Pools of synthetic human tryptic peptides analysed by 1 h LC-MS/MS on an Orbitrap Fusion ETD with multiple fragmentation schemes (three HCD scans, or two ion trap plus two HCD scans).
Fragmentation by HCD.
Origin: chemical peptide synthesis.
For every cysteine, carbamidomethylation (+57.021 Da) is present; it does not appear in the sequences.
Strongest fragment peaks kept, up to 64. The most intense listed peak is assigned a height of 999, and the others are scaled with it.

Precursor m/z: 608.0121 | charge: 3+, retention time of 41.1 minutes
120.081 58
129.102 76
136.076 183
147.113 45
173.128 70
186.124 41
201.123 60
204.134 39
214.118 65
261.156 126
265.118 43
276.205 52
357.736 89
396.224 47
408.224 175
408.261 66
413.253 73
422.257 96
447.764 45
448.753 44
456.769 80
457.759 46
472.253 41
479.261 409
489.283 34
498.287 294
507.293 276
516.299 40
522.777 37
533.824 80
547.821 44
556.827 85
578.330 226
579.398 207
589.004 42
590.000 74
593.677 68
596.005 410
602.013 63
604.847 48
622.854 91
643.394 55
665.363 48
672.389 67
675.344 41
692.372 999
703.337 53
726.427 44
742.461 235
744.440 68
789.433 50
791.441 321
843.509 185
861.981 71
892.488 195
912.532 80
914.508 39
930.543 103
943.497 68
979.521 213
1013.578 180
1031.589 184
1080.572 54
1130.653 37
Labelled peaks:
120.081 → F immonium
129.102 → y(1)-H2O
136.076 → Y immonium
147.113 → y(1)
173.128 → internal TV-CO
186.124 → y(2)-H2O
201.123 → internal TV
204.134 → y(2)
214.118 → internal VN
261.156 → y(3)
265.118 → internal YT
396.224 → y(8)²⁺
408.224 → y(4)
413.253 → b(7)-H2O²⁺
422.257 → b(7)²⁺
456.769 → b(8)-H2O²⁺
479.261 → y(5)
507.293 → b(9)-H2O²⁺
516.299 → b(9)²⁺
556.827 → b(10)-H2O²⁺
578.330 → y(6)
579.398 → b(5)
602.013 → parent-H2O³⁺
622.854 → b(11)²⁺
643.394 → internal PRLIY
672.389 → b(12)²⁺
675.344 → y(7)-NH3
692.372 → y(7)
742.461 → b(6)
744.440 → internal PRLIYT
791.441 → y(8)
843.509 → b(7)
861.981 → y(16)²⁺
892.488 → y(9)
912.532 → b(8)-H2O
930.543 → b(8)
979.521 → y(10)
1013.578 → b(9)-H2O
1031.589 → b(9)
1080.572 → y(11)
1130.653 → b(10)
Best match: VPRLIYTSTVNVAFGGK [confident, 99%]
Chemical formula: C84H136N22O23; Precursor error: -0.2 ppm; Share of listed intensity explained: 76%; Residues the ladder does not order: P2-I5